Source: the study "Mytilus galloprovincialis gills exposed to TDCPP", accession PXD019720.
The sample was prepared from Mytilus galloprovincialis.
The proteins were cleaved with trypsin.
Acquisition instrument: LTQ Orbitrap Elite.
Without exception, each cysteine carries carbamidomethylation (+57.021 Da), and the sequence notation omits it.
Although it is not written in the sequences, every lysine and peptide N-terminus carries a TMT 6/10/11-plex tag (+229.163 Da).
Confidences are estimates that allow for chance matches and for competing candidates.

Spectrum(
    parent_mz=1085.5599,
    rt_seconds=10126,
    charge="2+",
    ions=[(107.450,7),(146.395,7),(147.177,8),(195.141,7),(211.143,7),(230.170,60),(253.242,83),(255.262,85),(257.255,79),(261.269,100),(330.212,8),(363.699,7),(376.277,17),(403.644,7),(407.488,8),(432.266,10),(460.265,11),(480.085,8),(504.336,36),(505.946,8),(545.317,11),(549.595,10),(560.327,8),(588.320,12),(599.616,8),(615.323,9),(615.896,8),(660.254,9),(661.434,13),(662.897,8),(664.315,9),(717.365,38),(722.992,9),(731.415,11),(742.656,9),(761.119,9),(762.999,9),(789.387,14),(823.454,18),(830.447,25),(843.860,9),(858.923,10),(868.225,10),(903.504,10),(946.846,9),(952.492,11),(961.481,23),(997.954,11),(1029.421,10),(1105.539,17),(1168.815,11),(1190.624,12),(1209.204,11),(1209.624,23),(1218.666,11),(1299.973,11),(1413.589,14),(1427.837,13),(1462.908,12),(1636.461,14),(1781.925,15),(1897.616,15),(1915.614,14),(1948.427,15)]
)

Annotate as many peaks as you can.
y1 +K	376.28
y3 +AG	504.34
y6 +GFD	823.45
y7 +E	952.49
y10 +SGI	1209.62
b2 +TE	460.27
b3 +Q	588.32
b4 +E	717.37
b5 +L	830.45
b6 +M	961.48
b8 +SG	1105.54
a2	432.27
a3	560.33
whole tag	230.17

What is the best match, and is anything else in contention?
{"TEQELMSGIEGFDAGK": 0.99}

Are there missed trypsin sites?
Count: 0.